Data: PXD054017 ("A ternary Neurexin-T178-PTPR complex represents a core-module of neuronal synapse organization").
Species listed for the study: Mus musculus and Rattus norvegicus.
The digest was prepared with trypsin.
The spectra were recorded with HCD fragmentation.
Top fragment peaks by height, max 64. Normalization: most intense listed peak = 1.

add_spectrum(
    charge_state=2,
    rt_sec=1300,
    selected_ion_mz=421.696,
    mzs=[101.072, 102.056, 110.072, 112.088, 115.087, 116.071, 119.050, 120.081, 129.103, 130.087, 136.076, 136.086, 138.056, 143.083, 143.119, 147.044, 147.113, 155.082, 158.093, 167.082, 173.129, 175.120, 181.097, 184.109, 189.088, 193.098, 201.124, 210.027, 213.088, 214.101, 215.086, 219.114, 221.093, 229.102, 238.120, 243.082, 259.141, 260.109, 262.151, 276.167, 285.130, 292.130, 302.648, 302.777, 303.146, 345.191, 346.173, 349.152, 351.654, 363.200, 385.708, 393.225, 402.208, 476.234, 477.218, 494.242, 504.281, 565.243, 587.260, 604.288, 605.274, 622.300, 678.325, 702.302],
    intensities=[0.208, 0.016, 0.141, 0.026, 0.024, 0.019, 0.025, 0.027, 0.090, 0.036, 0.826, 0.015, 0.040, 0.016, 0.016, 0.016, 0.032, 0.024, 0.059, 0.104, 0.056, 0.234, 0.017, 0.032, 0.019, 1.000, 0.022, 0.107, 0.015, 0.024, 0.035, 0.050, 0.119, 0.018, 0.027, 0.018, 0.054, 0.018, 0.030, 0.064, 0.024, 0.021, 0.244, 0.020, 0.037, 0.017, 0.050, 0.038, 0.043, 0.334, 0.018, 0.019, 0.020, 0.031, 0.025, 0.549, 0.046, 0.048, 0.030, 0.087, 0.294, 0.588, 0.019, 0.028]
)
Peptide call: GYQMSTR, probability 99%
Modifications: none
Share of listed intensity explained: 77%
Measured neutral mass: 841.377 Da
Stretches of unproven order: G1-Y2
Ion assignments:
193.098	a_2+
136.076	imm Y
622.300	y_5+
494.242	y_4+
363.200	y_3+
605.274	y_5-NH3+
302.648	y_5-H2O++
175.120	y_1+
101.072	imm Q
221.093	b_2+
604.288	y_5-H2O+
276.167	y_2+
158.093	y_1-NH3+
259.141	y_2-NH3+
346.173	y_3-NH3+
349.152	b_3+
476.234	y_4-H2O+
112.088	imm R-NH3
477.218	y_4-NH3+
292.130	int(YQ)
189.088	int(ST)
260.109	int(QM)
345.191	y_3-H2O+